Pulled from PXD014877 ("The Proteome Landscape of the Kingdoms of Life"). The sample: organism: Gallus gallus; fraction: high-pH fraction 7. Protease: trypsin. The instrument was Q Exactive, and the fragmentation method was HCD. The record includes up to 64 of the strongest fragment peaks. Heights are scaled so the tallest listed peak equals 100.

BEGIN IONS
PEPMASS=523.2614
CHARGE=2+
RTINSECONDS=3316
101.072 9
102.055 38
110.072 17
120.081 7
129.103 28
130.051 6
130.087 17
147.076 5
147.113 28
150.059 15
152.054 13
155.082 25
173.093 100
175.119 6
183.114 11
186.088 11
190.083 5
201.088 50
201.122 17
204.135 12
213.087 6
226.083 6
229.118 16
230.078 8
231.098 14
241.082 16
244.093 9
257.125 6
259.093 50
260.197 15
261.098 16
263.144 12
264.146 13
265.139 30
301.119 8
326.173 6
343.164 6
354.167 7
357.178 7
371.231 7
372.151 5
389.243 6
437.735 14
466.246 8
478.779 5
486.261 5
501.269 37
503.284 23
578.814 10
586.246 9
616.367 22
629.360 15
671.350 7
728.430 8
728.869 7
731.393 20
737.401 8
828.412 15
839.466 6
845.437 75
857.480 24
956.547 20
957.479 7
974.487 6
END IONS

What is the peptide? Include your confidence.
AENDLNELK
Probability: 99%
Not ruled out: nothing close

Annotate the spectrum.
immonium E	102.055
y1-18	129.103
y1-17	130.087
y1	147.113
a2	173.093
b2	201.088
y2	260.197
int NDL	343.164
int LNE	357.178
y3-18	371.231
y3	389.243
y4-17	486.261
y4	503.284
y5	616.367
y6	731.393
y7-17	828.412
y7	845.437
y8	974.487